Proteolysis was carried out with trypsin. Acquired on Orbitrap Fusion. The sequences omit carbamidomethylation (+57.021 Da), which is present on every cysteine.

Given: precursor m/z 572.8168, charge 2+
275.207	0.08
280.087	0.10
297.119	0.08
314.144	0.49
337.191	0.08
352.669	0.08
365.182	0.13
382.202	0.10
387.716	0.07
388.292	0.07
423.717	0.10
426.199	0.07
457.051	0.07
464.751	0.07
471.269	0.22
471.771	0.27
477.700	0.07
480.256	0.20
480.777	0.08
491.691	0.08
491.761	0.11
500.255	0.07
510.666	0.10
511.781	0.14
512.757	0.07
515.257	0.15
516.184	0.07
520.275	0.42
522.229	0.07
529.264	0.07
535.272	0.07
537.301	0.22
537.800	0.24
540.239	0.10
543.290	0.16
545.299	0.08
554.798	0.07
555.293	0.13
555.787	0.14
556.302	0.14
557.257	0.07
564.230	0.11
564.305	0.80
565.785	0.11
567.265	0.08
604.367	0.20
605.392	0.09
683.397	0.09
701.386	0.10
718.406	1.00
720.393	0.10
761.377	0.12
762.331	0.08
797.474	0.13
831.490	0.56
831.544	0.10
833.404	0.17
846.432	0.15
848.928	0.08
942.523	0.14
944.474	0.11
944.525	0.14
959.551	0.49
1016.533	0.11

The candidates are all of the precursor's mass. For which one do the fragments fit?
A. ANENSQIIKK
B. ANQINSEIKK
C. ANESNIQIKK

Selected: B, ANQINSEIKK.

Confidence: near certain
Fragment matches:
- y2, 275.207
- b3-NH3, 297.119
- b3, 314.144
- y3, 388.292
- y8-H2O²⁺, 471.269
- y8-NH3²⁺, 471.771
- y9²⁺, 537.301
- y9²⁺ iso1, 537.800
- p-NH3²⁺, 564.305
- y5, 604.367
- y6-NH3, 701.386
- y6, 718.406
- y7, 831.490
- y8-NH3, 942.523
- y8, 959.551